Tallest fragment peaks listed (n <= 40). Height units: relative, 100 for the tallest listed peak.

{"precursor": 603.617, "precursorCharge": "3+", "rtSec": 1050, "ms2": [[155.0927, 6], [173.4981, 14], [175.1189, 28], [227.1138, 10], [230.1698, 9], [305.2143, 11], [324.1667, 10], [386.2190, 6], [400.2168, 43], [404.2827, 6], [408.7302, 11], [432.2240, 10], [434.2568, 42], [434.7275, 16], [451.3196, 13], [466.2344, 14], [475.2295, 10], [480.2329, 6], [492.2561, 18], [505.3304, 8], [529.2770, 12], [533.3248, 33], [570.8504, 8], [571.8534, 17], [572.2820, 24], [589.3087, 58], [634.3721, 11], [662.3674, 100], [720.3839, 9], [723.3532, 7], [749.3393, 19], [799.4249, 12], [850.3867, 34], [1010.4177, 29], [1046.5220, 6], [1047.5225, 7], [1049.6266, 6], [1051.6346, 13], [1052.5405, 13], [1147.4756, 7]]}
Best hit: [+304.2071]-EVEHC[+57.0215]TC[+57.0215]PPGYR 99%
Mods: a TMTpro tag on the N-terminus, carbamidomethylation on C5 and carbamidomethylation on C7
Chemical formula: C70[13C]7H118N20[15N]2O24S2
Explained intensity: 69%
Bond coverage: 9 of 11
Protein: Heparan sulfate proteoglycan 2 (Hspg2, F1LTJ5)
Residues: 1138-1149
Assignments: 175.1189 y1; 305.2143 cleaved tag; 400.2168 b4++; 434.2568 b1; 475.2295 y4-NH3; 480.2329 b5++; 492.2561 y4; 505.3304 a2; 533.3248 b2; 572.2820 y5-NH3; 589.3087 y5; 634.3721 a3; 662.3674 b3; 749.3393 y6; 799.4249 b4; 850.3867 y7; 1010.4177 y8; 1147.4756 y9

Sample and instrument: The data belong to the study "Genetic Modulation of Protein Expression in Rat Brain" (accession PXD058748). The sample was obtained from Rattus norvegicus. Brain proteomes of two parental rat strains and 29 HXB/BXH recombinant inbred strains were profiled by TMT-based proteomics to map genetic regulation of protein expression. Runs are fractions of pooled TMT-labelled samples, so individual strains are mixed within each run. Proteolysis: trypsin. Setup: Orbitrap Fusion, HCD.